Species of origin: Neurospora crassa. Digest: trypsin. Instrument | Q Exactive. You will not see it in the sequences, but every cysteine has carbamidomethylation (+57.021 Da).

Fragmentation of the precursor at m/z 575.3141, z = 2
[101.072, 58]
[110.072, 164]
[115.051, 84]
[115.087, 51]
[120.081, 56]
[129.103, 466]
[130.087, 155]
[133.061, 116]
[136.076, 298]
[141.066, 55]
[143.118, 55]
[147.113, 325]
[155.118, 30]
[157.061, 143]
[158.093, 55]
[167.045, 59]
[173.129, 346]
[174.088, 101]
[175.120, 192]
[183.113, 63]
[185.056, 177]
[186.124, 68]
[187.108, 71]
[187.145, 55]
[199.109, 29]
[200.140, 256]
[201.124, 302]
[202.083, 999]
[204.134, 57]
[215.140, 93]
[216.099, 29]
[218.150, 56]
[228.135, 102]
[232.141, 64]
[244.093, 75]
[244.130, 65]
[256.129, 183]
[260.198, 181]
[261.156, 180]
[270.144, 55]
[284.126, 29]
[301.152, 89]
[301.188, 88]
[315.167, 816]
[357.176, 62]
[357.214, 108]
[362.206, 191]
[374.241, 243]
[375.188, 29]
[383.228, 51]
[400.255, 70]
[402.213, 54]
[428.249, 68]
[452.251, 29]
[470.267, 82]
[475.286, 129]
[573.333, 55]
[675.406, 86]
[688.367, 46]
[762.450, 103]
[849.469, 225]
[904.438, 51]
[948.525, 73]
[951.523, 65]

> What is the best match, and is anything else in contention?
SNVSSVTLTNK
Conf.: very likely, 90%

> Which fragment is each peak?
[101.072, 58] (unknown)
[110.072, 164] (unknown)
[115.051, 84] (unknown)
[115.087, 51] (unknown)
[120.081, 56] (unknown)
[129.103, 466] (y1-H2O)
[130.087, 155] (y1-NH3)
[133.061, 116] (unknown)
[136.076, 298] (unknown)
[141.066, 55] (unknown)
[143.118, 55] (unknown)
[147.113, 325] (y1)
[155.118, 30] (unknown)
[157.061, 143] (unknown)
[158.093, 55] (unknown)
[167.045, 59] (unknown)
[173.129, 346] (unknown)
[174.088, 101] (a2)
[175.120, 192] (unknown)
[183.113, 63] (unknown)
[185.056, 177] (b2-NH3)
[186.124, 68] (unknown)
[187.108, 71] (unknown)
[187.145, 55] (unknown)
[199.109, 29] (unknown)
[200.140, 256] (unknown)
[201.124, 302] (unknown)
[202.083, 999] (b2)
[204.134, 57] (unknown)
[215.140, 93] (unknown)
[216.099, 29] (unknown)
[218.150, 56] (unknown)
[228.135, 102] (unknown)
[232.141, 64] (unknown)
[244.093, 75] (unknown)
[244.130, 65] (y2-NH3)
[256.129, 183] (unknown)
[260.198, 181] (unknown)
[261.156, 180] (y2)
[270.144, 55] (unknown)
[284.126, 29] (b3-NH3)
[301.152, 89] (b3)
[301.188, 88] (unknown)
[315.167, 816] (unknown)
[357.176, 62] (unknown)
[357.214, 108] (unknown)
[362.206, 191] (y3)
[374.241, 243] (unknown)
[375.188, 29] (internal SSVT)
[383.228, 51] (unknown)
[400.255, 70] (unknown)
[402.213, 54] (unknown)
[428.249, 68] (unknown)
[452.251, 29] (unknown)
[470.267, 82] (unknown)
[475.286, 129] (y4)
[573.333, 55] (unknown)
[675.406, 86] (y6)
[688.367, 46] (unknown)
[762.450, 103] (unknown)
[849.469, 225] (y8)
[904.438, 51] (unknown)
[948.525, 73] (unknown)
[951.523, 65] (unknown)